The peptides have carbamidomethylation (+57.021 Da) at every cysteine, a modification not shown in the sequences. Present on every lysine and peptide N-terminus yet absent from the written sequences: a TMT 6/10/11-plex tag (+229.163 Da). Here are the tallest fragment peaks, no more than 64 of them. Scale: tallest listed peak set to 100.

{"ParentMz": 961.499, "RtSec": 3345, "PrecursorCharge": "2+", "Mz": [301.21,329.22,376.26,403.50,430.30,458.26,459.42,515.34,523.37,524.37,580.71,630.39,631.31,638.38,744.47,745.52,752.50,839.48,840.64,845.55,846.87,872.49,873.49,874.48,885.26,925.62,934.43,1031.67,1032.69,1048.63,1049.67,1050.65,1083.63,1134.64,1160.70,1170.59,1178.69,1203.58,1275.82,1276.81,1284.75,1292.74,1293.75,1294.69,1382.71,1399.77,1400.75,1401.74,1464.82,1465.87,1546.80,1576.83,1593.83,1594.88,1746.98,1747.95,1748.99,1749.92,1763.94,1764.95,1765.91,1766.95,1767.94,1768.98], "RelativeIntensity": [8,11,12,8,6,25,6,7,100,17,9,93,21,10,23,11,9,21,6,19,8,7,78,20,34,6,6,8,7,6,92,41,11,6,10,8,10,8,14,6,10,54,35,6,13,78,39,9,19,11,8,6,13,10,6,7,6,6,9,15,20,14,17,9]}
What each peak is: [(301.21, "a1"), (329.22, "b1"), (376.26, "y1"), (430.30, "a2"), (458.26, "b2"), (459.42, "b2 iso1"), (515.34, "b3"), (523.37, "y2"), (524.37, "y2 iso1"), (630.39, "b4"), (631.31, "b4 iso1"), (638.38, "y3"), (744.47, "b5"), (745.52, "b5 iso1"), (752.50, "y4"), (839.48, "y5"), (840.64, "y5 iso1"), (873.49, "b6"), (874.48, "b6 iso1"), (1031.67, "y7-H2O"), (1049.67, "y7"), (1050.65, "y7 iso1"), (1083.63, "b8"), (1160.70, "y8-H2O"), (1170.59, "b9"), (1178.69, "y8"), (1284.75, "b10"), (1292.74, "y9"), (1293.75, "y9 iso1"), (1382.71, "b11-NH3"), (1399.77, "b11"), (1400.75, "b11 iso1"), (1464.82, "y11"), (1465.87, "y11 iso1"), (1546.80, "b12"), (1576.83, "y12-NH3"), (1593.83, "y12"), (1594.88, "y12 iso1")]
ID: VEGDNEPLSNDFK
Confidence in the match: 0.99
Modified residues: only the fixed ones | Elemental formula: C78[13C]8H134N18[15N]2O29 | Intensity explained: 78% | Observed mass: 1920.983 Da

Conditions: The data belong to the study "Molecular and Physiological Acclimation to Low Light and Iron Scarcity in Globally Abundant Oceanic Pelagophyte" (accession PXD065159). Taxon: Pelagomonas calceolata. The study examines how the marine pelagophyte Pelagomonas calceolata acclimates to combined iron and light limitation. Cultures grown at high or low light and iron replete, deplete, or iron-resupplied were sampled at day and night for TMT-labelled proteomics, pooled into five TMT 10-plex sets with internal reference channels and fractionated by high-pH chromatography. The sample: strain: CCMP1756; material: cells; medium: Aquil synthetic seawater; mixed conditions: iron replete, deplete and resupply at high and low light, day and night, plus pooled reference; fraction: 10. Enzyme: trypsin. The peptide ions were fragmented by CID; the mass spectrometer was LTQ Orbitrap Velos. Low-resolution MS/MS; allow 0.5 m/z on fragment masses.